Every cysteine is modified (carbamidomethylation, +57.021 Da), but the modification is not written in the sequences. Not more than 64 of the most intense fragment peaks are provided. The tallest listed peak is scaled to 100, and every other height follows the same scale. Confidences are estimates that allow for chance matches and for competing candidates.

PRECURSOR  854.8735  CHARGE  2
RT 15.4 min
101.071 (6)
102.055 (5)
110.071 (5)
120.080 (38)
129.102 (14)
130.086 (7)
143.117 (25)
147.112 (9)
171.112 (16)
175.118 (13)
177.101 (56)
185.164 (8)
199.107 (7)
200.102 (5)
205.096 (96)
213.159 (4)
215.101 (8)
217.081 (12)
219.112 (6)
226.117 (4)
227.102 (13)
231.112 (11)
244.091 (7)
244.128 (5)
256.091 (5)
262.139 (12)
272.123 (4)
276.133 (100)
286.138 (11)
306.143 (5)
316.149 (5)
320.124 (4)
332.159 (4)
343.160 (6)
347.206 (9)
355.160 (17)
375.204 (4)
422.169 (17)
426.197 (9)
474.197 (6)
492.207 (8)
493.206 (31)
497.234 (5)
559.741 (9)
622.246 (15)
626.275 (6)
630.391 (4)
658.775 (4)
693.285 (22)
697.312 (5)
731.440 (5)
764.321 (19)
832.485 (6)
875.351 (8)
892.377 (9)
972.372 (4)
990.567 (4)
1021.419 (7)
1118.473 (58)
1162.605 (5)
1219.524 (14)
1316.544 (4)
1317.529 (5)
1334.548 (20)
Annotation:
101.071 → imm(Q)
102.055 → imm(E)
120.080 → imm(F)
129.102 → y1-H2O
130.086 → y1-NH3
143.117 → internal-AV-CO
147.112 → y1
171.112 → internal-AV
177.101 → a2
199.107 → internal-TP
200.102 → internal-QA
205.096 → b2
215.101 → internal-VD
217.081 → internal-DT
219.112 → internal-FA
227.102 → internal-PE
244.128 → y2-H2O
262.139 → y2
272.123 → internal-AAE
276.133 → b3
286.138 → internal-AVD
316.149 → internal-VDT
343.160 → internal-AAEA
347.206 → a4
355.160 → internal-PEQ
375.204 → b4
422.169 → y3
426.197 → internal-PEQA
493.206 → y4
497.234 → internal-PEQAA
559.741 → y10^2
622.246 → y5
626.275 → internal-PEQAAE
658.775 → y12-H2O^2
693.285 → y6
764.321 → y7
875.351 → y8-NH3
892.377 → y8
1021.419 → y9
1118.473 → y10
1219.524 → y11
1316.544 → y12-H2O
1317.529 → y12-NH3
1334.548 → y12
Shortlist:
1. GFAVDTPEQAAEACDK (0.99)
Formula: C71H109N19O28S | Precursor mass error: -5.0 ppm | Intensity explained: 87% | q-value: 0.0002 | Precursor neutral mass: 1707.732 Da | Residues the ladder does not order: G1-F2

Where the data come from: Digested with trypsin. Instrument and fragmentation method: Q Exactive HF, HCD.